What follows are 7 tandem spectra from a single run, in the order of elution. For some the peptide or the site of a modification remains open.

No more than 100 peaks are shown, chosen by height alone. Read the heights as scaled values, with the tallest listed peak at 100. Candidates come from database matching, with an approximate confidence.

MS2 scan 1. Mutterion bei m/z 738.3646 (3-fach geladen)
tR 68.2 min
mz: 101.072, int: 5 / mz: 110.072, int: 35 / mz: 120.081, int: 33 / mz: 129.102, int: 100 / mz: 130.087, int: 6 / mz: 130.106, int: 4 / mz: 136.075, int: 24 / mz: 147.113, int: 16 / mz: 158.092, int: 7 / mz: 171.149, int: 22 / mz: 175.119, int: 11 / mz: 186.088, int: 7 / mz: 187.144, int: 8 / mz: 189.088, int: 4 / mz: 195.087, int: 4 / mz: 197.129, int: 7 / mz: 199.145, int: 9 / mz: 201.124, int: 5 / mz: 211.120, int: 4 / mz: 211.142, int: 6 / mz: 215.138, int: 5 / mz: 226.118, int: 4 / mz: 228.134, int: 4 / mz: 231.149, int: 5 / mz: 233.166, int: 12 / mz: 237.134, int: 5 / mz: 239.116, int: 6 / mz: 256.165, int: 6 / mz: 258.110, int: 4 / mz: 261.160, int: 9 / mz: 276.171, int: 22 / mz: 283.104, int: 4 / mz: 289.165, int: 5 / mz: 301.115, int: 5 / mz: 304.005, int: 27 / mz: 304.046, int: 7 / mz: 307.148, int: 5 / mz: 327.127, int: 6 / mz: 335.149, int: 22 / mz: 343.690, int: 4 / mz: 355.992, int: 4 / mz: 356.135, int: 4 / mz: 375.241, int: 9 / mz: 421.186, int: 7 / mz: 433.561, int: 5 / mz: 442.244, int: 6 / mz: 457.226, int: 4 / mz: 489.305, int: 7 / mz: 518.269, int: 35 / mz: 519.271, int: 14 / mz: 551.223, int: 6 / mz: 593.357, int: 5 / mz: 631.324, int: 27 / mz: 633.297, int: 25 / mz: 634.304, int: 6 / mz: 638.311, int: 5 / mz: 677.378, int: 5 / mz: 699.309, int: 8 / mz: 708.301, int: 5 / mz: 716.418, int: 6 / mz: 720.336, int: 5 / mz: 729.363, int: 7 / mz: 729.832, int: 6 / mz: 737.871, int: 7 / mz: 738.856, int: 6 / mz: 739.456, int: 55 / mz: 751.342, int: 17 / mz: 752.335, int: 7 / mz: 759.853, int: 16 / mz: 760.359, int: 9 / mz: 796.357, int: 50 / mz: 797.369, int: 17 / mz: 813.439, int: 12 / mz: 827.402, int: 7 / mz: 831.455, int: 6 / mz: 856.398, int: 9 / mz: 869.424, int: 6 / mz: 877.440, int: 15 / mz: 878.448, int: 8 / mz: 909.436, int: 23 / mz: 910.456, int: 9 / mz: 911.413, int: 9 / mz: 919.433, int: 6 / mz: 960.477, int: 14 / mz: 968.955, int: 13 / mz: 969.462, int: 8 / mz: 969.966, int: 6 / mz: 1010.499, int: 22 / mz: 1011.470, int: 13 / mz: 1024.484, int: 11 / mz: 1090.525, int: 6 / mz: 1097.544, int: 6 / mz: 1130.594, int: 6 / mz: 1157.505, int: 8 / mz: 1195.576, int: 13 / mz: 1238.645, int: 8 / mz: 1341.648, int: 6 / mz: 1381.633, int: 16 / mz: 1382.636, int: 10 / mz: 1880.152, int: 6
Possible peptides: no reliable match

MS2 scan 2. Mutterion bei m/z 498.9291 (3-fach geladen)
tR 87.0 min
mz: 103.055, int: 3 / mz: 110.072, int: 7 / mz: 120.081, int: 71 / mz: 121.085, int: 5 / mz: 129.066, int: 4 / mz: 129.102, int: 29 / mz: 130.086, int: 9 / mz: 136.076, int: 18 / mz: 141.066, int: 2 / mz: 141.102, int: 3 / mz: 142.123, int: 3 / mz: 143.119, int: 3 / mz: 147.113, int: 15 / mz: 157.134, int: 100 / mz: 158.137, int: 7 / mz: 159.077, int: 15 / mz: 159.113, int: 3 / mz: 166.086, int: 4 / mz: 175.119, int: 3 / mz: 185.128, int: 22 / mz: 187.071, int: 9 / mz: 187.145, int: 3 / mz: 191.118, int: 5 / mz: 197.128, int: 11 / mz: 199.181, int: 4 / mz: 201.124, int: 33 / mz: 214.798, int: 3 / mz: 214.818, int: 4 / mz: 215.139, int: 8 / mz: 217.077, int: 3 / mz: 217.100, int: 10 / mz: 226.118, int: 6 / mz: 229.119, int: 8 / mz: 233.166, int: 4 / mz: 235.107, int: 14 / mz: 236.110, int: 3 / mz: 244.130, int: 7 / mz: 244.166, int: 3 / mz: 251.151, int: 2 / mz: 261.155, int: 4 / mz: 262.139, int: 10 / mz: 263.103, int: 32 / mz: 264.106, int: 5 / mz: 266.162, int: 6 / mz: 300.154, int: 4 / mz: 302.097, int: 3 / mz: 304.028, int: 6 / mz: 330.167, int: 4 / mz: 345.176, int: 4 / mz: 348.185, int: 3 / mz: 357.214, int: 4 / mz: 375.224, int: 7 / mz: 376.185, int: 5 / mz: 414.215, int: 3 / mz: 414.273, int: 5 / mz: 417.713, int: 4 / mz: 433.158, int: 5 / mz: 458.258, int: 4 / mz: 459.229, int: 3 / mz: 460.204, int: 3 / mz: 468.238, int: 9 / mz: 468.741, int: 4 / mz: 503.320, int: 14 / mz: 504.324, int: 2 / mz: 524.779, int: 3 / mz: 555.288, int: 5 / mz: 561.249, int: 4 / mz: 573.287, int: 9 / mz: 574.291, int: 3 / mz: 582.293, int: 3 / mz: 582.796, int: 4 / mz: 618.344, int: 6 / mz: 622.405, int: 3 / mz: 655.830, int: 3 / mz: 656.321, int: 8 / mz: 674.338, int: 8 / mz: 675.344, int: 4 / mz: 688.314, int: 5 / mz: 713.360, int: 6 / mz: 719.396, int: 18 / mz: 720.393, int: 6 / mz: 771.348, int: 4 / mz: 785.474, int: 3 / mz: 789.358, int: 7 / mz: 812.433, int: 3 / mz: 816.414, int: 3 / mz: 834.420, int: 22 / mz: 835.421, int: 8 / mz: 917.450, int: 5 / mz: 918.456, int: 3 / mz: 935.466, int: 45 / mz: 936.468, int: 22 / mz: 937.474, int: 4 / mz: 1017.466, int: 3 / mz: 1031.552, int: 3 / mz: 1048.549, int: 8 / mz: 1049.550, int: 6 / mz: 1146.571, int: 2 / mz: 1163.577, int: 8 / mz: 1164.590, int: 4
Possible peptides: unassigned

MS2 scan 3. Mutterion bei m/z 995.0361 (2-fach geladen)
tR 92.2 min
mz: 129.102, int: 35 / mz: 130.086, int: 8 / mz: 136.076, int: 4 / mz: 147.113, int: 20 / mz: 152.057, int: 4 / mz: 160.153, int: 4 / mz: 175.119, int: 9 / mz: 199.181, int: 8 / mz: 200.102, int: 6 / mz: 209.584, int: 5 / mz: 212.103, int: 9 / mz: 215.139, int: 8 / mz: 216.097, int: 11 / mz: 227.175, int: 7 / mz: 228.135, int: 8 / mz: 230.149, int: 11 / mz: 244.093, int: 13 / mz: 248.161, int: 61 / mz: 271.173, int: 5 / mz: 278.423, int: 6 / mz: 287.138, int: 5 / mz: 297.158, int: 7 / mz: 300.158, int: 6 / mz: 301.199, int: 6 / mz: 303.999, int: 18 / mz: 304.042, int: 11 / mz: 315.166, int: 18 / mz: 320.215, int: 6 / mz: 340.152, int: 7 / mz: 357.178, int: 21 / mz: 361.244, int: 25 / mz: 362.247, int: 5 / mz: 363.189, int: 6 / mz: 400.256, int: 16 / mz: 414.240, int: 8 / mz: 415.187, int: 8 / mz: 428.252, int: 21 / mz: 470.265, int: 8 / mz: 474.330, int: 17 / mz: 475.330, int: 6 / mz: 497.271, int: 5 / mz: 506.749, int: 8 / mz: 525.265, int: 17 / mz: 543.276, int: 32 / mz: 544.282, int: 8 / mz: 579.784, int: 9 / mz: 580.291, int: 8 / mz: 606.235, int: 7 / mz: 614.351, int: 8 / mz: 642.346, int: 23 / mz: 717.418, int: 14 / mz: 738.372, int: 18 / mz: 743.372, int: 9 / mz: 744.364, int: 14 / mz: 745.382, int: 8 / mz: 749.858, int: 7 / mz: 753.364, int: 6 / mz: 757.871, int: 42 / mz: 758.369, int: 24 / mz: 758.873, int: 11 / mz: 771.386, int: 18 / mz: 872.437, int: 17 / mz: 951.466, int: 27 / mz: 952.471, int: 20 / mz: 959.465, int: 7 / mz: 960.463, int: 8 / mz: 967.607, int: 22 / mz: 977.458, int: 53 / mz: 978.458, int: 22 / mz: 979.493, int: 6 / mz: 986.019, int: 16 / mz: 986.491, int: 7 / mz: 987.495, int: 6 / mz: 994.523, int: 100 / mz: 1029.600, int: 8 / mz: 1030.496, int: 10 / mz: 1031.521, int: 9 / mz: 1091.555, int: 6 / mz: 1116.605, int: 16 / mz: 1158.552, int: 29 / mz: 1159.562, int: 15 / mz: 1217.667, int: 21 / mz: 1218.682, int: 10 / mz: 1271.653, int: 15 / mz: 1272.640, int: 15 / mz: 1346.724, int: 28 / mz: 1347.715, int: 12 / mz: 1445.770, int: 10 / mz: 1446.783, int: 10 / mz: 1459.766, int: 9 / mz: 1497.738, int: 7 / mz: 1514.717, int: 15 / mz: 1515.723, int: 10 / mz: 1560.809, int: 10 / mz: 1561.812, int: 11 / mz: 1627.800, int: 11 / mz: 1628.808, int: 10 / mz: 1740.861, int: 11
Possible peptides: none found

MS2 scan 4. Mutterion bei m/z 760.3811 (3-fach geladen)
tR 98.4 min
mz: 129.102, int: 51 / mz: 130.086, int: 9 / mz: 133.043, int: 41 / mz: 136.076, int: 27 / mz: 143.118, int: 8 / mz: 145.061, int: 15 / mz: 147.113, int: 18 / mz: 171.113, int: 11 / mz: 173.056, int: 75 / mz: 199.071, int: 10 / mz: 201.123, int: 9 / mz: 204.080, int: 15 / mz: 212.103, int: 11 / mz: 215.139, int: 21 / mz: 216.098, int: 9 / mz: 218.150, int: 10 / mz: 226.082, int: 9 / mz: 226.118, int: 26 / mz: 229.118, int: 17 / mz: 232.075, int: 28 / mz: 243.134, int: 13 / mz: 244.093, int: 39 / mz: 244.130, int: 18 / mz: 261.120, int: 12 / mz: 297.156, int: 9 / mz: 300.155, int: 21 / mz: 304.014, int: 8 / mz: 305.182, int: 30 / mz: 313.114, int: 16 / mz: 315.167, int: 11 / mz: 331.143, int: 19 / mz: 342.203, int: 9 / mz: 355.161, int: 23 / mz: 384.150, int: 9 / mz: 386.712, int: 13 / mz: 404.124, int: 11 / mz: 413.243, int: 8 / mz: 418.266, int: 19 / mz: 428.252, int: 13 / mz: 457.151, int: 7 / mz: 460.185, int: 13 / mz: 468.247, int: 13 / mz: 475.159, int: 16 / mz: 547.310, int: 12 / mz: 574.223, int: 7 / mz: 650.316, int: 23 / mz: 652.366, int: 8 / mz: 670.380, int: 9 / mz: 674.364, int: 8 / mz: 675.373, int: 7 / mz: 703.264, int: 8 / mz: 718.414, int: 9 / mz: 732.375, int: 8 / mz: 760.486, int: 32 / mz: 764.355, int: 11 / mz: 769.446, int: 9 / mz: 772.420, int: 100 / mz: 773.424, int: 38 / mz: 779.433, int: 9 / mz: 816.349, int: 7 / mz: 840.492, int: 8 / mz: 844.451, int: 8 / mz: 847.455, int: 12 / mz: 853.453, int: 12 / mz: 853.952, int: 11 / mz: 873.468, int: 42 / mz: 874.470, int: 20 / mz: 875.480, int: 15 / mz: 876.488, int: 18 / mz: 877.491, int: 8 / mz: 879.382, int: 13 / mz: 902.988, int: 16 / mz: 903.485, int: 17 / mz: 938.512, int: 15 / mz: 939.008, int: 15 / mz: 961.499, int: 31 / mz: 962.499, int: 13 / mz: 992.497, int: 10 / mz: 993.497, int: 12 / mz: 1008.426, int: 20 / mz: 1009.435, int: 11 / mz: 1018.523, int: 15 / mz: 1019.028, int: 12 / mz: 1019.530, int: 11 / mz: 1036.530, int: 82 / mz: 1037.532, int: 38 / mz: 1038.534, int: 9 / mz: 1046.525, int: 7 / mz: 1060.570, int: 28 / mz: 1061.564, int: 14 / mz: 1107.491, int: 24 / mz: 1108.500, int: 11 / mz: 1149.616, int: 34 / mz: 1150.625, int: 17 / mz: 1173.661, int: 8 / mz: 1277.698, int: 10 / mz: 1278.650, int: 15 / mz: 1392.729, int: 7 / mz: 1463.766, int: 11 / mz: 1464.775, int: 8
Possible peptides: {"NGAC(+57.02)AVEIADKIYTPQEISAK via the M+1 peak": "highly likely"}
Modified residues: carbamidomethylation on C4
Annotated peaks:
mz,ion
129.102,y_1-18
130.086,y_1-17
133.043,imm C(cam)
136.076,imm Y
147.113,y_1
201.123,y_2-17
218.150,y_2
226.082,b_3-17
300.155,int(AVE)
305.182,y_3
315.167,int(ADK)
331.143,int(C(+57.02)AV)
342.203,int(VEI)
355.161,int(PQE)
386.712,y_7^2
413.243,int(AVEI)
418.266,y_4
428.252,int(IADK)
457.151,b_5-17
460.185,int(C(+57.02)AVE)
468.247,int(PQEI)
547.310,y_5
772.420,y_7
773.424,y_7+i
844.451,y_15-18^2
853.453,y_15^2
853.952,y_15^2+i
873.468,y_8
874.470,y_8+i
875.480,y_8+2i
902.988,y_16^2
903.485,y_16^2+i
938.512,y_17^2
939.008,y_17^2+i
1018.523,y_18^2
1019.028,y_18^2+i
1019.530,y_18^2+2i
1036.530,y_9
1037.532,y_9+i
1038.534,y_9+2i
1149.616,y_10
1150.625,y_10+i
1277.698,y_11
1392.729,y_12
1463.766,y_13
1464.775,y_13+i

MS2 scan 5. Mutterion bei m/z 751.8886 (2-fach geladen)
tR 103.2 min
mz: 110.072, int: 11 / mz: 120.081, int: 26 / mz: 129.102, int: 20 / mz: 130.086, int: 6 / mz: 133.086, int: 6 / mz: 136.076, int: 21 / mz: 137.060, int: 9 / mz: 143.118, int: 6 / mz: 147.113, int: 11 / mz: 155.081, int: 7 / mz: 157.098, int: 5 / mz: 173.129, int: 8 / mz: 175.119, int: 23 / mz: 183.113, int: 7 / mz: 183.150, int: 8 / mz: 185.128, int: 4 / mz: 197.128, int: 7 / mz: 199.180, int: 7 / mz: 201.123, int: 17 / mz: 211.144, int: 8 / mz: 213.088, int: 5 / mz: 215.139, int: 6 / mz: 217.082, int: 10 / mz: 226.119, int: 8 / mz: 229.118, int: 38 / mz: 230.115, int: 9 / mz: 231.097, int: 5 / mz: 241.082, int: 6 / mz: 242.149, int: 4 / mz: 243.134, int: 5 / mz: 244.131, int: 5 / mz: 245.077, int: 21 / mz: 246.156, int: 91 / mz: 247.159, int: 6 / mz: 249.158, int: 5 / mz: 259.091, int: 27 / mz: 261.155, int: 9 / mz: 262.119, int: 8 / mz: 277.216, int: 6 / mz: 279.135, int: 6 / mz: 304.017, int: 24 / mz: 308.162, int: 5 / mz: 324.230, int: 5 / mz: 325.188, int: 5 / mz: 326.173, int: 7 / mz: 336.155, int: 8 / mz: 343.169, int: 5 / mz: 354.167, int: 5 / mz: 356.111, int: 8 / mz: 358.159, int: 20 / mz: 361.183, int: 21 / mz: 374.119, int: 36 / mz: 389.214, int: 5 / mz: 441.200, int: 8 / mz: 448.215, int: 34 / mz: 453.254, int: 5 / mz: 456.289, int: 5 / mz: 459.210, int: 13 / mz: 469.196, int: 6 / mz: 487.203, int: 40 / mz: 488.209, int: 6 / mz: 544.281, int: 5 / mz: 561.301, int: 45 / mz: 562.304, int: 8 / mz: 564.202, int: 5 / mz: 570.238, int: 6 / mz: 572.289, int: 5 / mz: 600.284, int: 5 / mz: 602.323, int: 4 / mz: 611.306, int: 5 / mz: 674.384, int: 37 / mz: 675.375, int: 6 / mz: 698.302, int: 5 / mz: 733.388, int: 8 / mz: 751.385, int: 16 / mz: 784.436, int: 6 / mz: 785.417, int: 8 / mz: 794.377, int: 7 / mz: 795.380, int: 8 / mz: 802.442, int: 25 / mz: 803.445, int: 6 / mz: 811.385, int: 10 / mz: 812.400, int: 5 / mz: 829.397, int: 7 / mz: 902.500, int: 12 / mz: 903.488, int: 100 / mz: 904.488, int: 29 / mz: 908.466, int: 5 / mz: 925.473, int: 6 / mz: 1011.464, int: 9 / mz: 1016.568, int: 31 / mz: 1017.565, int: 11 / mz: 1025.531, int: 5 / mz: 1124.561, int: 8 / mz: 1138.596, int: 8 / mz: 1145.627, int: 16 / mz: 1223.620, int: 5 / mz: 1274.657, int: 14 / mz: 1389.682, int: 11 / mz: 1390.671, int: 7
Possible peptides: unidentified
Some peaks fit a peptide that may have been co-isolated: IDEEITQILSNAR (2+, m/z 751.40): y_1 175.119, b_2 229.118, y_2 246.156, b_3 358.159, b_4 487.203, b_5 600.284, b_7 829.397, y_8 902.500

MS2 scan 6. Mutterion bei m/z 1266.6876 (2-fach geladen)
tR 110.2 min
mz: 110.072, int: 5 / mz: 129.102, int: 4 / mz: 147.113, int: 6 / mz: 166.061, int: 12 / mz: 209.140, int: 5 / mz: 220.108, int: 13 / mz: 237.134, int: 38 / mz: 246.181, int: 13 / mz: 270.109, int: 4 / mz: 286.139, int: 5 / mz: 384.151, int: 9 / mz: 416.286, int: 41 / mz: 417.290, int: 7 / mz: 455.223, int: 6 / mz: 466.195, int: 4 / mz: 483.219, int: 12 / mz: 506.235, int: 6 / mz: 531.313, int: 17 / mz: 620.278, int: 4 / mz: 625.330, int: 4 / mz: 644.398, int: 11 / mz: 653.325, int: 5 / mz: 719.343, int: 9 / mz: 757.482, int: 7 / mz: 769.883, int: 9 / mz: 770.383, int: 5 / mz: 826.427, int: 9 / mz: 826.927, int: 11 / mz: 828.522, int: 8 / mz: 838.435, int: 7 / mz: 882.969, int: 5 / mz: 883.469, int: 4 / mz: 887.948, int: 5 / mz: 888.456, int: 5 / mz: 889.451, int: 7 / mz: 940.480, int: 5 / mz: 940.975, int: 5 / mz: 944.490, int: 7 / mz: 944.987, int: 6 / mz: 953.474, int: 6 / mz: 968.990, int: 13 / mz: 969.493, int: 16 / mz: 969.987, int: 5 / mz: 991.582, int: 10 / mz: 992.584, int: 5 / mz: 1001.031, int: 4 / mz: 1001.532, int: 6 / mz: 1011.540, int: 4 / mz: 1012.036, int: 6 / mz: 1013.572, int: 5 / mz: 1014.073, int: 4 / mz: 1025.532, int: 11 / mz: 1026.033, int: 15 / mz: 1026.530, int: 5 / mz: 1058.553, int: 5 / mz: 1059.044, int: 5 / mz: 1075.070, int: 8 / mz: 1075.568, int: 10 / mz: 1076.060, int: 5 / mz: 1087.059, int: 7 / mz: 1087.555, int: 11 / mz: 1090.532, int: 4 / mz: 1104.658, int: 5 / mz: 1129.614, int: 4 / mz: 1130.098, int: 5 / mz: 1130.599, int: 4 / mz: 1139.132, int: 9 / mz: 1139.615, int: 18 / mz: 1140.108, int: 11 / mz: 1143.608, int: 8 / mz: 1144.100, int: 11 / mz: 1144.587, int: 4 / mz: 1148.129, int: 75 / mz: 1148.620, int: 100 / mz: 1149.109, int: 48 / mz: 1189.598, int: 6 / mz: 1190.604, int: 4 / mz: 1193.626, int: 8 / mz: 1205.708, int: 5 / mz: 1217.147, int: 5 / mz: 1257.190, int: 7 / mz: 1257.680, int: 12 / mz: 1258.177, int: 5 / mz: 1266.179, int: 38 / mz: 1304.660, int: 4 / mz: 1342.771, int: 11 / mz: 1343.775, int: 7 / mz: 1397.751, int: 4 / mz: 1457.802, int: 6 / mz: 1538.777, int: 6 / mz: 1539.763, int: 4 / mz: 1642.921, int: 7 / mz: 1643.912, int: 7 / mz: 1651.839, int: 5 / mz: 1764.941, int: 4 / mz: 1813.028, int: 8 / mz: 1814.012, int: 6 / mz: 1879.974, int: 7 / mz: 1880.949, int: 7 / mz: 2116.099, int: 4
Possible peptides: unassigned

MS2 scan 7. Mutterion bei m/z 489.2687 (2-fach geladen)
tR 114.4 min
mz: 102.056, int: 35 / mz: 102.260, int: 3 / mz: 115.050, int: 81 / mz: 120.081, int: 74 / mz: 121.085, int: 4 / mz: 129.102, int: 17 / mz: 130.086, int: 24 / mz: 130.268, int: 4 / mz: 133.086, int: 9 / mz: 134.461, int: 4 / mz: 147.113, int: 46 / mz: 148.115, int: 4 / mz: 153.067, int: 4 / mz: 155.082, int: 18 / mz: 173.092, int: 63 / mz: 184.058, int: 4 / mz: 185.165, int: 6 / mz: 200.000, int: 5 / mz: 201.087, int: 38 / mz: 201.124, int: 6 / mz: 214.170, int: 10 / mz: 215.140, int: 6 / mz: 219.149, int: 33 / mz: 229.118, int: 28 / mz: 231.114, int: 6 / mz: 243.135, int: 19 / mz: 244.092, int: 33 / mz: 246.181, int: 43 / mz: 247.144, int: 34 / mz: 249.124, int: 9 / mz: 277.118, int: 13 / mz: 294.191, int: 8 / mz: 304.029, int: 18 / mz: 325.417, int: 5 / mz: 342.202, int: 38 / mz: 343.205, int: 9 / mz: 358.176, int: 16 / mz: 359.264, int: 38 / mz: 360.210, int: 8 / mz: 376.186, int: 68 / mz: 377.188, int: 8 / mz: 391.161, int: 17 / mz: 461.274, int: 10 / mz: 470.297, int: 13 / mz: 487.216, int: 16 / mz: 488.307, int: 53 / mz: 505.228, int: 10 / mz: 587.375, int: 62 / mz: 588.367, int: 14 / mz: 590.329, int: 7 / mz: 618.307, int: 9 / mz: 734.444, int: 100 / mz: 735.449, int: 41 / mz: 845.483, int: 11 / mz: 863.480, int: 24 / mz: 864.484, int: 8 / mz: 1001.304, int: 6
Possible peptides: {"NQRFWVK": "about even"}
Annotated peaks:
mz,ion
120.081,imm F
121.085,imm F+i
129.102,y_1-18
130.086,y_1-17
147.113,y_1
148.115,y_1+i
246.181,y_2
358.176,b_5-17^2
863.480,y_6
864.484,y_6+i

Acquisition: The sample derives from Helicobacter cinaedi CCUG 18818 = ATCC BAA-847. The digesting enzyme was trypsin. Mass spectrometer: Q Exactive HF.